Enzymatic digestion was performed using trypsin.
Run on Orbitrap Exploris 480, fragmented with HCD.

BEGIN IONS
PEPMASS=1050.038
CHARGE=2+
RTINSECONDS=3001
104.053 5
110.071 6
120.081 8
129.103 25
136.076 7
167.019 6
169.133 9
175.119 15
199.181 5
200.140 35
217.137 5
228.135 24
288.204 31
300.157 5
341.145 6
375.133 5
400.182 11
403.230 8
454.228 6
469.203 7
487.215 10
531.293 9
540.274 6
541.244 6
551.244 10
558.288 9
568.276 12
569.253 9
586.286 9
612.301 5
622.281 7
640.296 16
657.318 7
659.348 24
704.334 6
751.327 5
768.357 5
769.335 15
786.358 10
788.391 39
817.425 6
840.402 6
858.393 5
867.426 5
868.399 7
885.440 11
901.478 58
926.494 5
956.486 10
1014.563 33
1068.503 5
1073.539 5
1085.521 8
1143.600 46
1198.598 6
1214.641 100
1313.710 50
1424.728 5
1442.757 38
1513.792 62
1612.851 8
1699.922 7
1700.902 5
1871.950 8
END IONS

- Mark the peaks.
  175.119 [y1+], 288.204 [y2+], 403.230 [y3+], 531.293 [y4+], 659.348 [y5+], 788.391 [y6+], 901.478 [y7+], 1014.563 [y8+], 1143.600 [y9+], 1214.641 [y10+], 1313.710 [y11+], 1442.757 [y12+], 1513.792 [y13+], 1612.851 [y14+], 1871.950 [y17+], 228.135 [b2+], 400.182 [b4+], 487.215 [b5+], 586.286 [b6+], 657.318 [b7+], 786.358 [b8+], 885.440 [b9+], 1085.521 [b11+], 1198.598 [b12+], 1424.728 [y12-H2O+], 469.203 [b5-H2O+], 568.276 [b6-H2O+], 569.253 [b6-NH3+], 640.296 [b7-NH3+], 768.357 [b8-H2O+], 769.335 [b8-NH3+], 867.426 [b9-H2O+], 868.399 [b9-NH3+], 200.140 [a2+], 558.288 [a6+], 300.157 [internal-VAE]

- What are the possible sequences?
  NIGDSVAEVAEILEQQDIR (confidence 99%)

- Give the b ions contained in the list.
  b2, b4, b5, b6, b7, b8, b9, b11 and b12.

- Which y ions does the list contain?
  y1, y2, y3, y4, y5, y6, y7, y8, y9, y10, y11, y12, y13, y14 and y17.

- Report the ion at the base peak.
  The ion at m/z 1214.641 is y10+, corresponding to the last 10 residues (AEILEQQDIR), charge 1+.